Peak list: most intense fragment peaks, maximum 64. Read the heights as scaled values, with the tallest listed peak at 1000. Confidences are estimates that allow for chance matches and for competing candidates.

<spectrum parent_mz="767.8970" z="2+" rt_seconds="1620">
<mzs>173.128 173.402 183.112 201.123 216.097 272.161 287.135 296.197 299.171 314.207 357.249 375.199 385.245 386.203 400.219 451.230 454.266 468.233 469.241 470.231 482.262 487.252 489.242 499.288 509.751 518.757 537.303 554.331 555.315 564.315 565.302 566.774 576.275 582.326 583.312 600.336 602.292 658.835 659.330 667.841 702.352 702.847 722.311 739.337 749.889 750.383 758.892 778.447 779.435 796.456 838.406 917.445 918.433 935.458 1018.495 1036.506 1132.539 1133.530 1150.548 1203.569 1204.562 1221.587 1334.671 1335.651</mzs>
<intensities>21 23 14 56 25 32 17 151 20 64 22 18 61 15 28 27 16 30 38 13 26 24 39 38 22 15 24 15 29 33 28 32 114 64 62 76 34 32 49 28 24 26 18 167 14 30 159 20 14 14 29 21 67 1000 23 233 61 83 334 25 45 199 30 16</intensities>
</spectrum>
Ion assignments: y3 +NNK = 375.199, y4 +N = 489.242, y5 +S = 576.275, y6 +Y = 739.337, y7 +V = 838.406, y8 +P = 935.458, y8++ = 468.233, y9 +T = 1036.506, y9++ = 518.757, y10 +N = 1150.548, y11 +A = 1221.587, y12 +L = 1334.671, y12++ = 667.841, b2 +LS = 201.123, b3 +L = 314.207, b4 +A = 385.245, b5 +N = 499.288, b6 +T = 600.336, b8 +PV = 796.456, y6-NH3 = 722.311, y8-H2O = 917.445, y8-NH3 = 918.433, y9-H2O = 1018.495, y9-H2O++ = 509.751, y10-H2O = 1132.539, y10-NH3 = 1133.530, y10-H2O++ = 566.774, y11-H2O = 1203.569, y11-NH3 = 1204.562, y11-H2O++ = 602.292, y12-H2O++ = 658.835, y12-NH3++ = 659.330, y13-H2O++ = 702.352, y13-NH3++ = 702.847, b2-H2O = 183.112, b3-H2O = 296.197, b5-NH3 = 482.262, b6-H2O = 582.326, b6-NH3 = 583.312, b8-H2O = 778.447, b8-NH3 = 779.435, a2 = 173.128, a4 = 357.249, parent-H2O++ = 758.892, internal-NT = 216.097, internal-SLA = 272.161, internal-ANT = 287.135, internal-LAN = 299.171, internal-SLAN = 386.203, internal-LANT = 400.219
Possible identities:
1) LSLANTPVYSNNNK (confident)
Calculated monoisotopic mass: 1533.7787 Da | Matched intensity: 92% | Backbone bonds with an ion: 10 of 13 | Protein: Periplasmic oligopeptide-binding protein (oppA, A0A0D8FXN5) | Residues: 112-125 | Protein's organism: Ferrimicrobium acidiphilum | Precursor neutral mass: 1533.779 Da | Stretches of unproven order: L1-S2, N12-K14

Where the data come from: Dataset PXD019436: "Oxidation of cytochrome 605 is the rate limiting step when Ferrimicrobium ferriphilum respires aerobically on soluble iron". The sample was prepared from Ferrimicrobium acidiphilum DSM 19497. Experimental condition: run type: fraction series; strain: DSM 19497; material: cells; fraction: basic reverse phase fraction 10. Peptides were generated by digestion with trypsin. MS2 spectra: HCD, acquired on Orbitrap Fusion.